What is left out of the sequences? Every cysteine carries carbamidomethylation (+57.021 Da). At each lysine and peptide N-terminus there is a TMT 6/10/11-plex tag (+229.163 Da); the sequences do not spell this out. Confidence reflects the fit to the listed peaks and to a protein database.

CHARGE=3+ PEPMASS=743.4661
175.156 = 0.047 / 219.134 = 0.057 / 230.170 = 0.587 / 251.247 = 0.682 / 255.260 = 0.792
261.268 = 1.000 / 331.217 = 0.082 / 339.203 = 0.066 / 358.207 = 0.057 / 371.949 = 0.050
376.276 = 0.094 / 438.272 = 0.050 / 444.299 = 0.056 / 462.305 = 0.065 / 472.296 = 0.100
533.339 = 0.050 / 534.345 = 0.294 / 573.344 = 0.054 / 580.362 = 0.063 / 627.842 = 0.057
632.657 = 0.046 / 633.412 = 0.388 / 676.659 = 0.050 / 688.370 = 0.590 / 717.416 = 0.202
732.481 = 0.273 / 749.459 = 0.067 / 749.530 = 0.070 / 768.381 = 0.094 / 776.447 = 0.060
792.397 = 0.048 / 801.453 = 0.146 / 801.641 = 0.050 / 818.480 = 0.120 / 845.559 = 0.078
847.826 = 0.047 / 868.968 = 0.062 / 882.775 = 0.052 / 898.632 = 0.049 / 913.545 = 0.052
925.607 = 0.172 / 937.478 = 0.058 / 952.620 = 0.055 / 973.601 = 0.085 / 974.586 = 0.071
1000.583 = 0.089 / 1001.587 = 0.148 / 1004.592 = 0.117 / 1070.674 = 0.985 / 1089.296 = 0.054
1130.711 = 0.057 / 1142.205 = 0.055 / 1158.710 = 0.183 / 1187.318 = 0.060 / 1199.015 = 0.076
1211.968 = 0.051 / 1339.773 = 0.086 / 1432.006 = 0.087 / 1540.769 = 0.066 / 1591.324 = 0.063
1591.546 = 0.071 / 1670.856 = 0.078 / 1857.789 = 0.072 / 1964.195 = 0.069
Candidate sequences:
1. ELTDLKPQLVVASK, 0.99
Calculated monoisotopic mass: 2227.3760 Da
Mass error: +0.2 ppm
Share of listed intensity explained: 42%
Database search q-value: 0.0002
From protein: Dynein heavy chain, axonemal (MGAL_10B002920, A0A8B6BVQ6)
Residues: 2598-2611
Taxon: Mytilus galloprovincialis
Order not shown by the fragments: E1-L2, P7-Q8, A12-S13
Identified fragments:
  1070.674 y8+
  688.370 b4+
  230.170 tag ion
  633.412 y4+
  534.345 y3+
  732.481 y5+
  1158.710 b6+
  801.453 b5+
  472.296 b2+
  376.276 y1+
  331.217 a1+
  845.559 y6+
  339.203 int. PQL
  1130.711 a6+
  444.299 a2+
  573.344 b3+
  438.272 int. PQLV

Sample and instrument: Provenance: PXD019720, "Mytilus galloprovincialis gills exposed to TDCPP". The sample analysed here came from Mytilus galloprovincialis. Sample details: run type: fraction series; material: gills; mixed conditions: control, solvent control (acetone) and TDCPP 10 µg/L at 7 and 28 days; extract: high pH reversed-phase peptide fraction; fraction: fraction 7. Digest: trypsin. For these measurements the instrument was LTQ Orbitrap Elite.